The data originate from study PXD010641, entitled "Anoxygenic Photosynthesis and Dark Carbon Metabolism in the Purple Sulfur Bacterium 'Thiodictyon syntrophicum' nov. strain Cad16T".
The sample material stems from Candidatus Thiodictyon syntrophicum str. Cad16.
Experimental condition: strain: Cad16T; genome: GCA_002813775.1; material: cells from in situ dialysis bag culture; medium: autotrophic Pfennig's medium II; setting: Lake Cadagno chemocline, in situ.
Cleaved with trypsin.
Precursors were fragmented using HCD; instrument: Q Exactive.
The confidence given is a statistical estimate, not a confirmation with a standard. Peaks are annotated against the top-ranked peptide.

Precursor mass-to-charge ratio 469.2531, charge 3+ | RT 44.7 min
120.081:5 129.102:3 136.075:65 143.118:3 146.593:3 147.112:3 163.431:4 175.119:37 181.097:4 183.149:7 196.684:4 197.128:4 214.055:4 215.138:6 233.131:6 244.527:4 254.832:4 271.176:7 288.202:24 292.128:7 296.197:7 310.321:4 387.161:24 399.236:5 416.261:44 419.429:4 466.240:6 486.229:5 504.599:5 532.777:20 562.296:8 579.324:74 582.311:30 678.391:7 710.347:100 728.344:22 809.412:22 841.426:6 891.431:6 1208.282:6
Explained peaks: 175.119 is y1 +R, 288.202 is y2 +L, 416.261 is y3 +Q, 579.324 is y4 +Y, 678.391 is y5 +V, 532.777 is y8^2 +RDD, 582.311 is y9^2 +V, 271.176 is y2-NH3, 399.236 is y3-NH3, 562.296 is y4-NH3, 710.347 is b6-H2O, 809.412 is b7-H2O, 215.138 is a2, 292.128 is internal YQ, 387.161 is internal RDD, 486.229 is internal VRDD, 136.075 is immonium Y
Top candidate: ELVRDDVYQLR [secure, 99%]
Modifications: none; Molecular formula: C61H100N18O20; Explained intensity: 80%; Backbone bonds with an ion: 7 of 10; From protein: Molybdenum cofactor biosynthesis protein B (THSYN_22075, A0A2K8UCQ6); Location: 50-60; Organism: Candidatus Thiodictyon; Measured neutral mass: 1404.737 Da